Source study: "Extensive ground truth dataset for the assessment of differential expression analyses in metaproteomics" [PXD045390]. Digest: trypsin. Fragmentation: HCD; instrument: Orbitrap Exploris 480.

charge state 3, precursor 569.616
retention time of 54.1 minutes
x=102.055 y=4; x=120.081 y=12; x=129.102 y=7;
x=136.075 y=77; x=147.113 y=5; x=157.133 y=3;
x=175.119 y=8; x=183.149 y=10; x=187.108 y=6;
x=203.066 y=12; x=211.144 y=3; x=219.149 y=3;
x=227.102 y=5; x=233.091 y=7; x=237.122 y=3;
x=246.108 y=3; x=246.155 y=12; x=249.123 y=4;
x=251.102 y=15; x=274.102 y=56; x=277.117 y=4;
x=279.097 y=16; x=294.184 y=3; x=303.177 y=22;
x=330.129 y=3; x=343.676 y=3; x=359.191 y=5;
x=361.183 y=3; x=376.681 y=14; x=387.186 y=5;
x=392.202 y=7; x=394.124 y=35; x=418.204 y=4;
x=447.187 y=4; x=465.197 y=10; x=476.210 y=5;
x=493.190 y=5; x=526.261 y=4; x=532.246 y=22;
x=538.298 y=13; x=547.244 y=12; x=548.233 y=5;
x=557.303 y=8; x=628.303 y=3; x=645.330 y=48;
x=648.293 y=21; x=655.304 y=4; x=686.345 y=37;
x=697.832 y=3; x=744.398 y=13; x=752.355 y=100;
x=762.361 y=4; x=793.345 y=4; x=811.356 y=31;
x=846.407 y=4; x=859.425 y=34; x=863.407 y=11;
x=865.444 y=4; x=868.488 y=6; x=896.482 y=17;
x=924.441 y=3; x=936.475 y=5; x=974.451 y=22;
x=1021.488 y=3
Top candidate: ARETVEPIYTADDAR (99%)
PTMs: none; Formula: C72H115N21O27; Theoretical neutral mass: 1705.8271 Da; Cleavages seen: 10 of 14; Observed mass: 1705.826 Da
Assignments:
x=102.055 y=4 <imm(E)>; x=120.081 y=12 <?>; x=129.102 y=7 <?>;
x=136.075 y=77 <imm(Y)>; x=147.113 y=5 <?>; x=157.133 y=3 <?>;
x=175.119 y=8 <y1>; x=183.149 y=10 <?>; x=187.108 y=6 <?>;
x=203.066 y=12 <?>; x=211.144 y=3 <?>; x=219.149 y=3 <?>;
x=227.102 y=5 <?>; x=233.091 y=7 <?>; x=237.122 y=3 <?>;
x=246.108 y=3 <?>; x=246.155 y=12 <y2>; x=249.123 y=4 <?>;
x=251.102 y=15 <?>; x=274.102 y=56 <?>; x=277.117 y=4 <?>;
x=279.097 y=16 <?>; x=294.184 y=3 <?>; x=303.177 y=22 <?>;
x=330.129 y=3 <?>; x=343.676 y=3 <b6++>; x=359.191 y=5 <?>;
x=361.183 y=3 <y3>; x=376.681 y=14 <?>; x=387.186 y=5 <?>;
x=392.202 y=7 <b7++>; x=394.124 y=35 <?>; x=418.204 y=4 <?>;
x=447.187 y=4 <?>; x=465.197 y=10 <?>; x=476.210 y=5 <y4>;
x=493.190 y=5 <?>; x=526.261 y=4 <?>; x=532.246 y=22 <?>;
x=538.298 y=13 <?>; x=547.244 y=12 <y5>; x=548.233 y=5 <?>;
x=557.303 y=8 <b5>; x=628.303 y=3 <?>; x=645.330 y=48 <?>;
x=648.293 y=21 <y6>; x=655.304 y=4 <?>; x=686.345 y=37 <b6>;
x=697.832 y=3 <?>; x=744.398 y=13 <?>; x=752.355 y=100 <?>;
x=762.361 y=4 <?>; x=793.345 y=4 <y7-H2O>; x=811.356 y=31 <y7>;
x=846.407 y=4 <?>; x=859.425 y=34 <?>; x=863.407 y=11 <?>;
x=865.444 y=4 <?>; x=868.488 y=6 <a8>; x=896.482 y=17 <b8>;
x=924.441 y=3 <y8>; x=936.475 y=5 <?>; x=974.451 y=22 <?>;
x=1021.488 y=3 <y9>
Likely co-fragmented peptide: YDDVLNDQR, 2+, precursor 569.26. Ions: b2 279.097, y2 303.177, b3 394.124, y3 418.204, b4 493.190, y4 532.246, y5 645.330, y6 744.398, y7 859.425, y8 974.451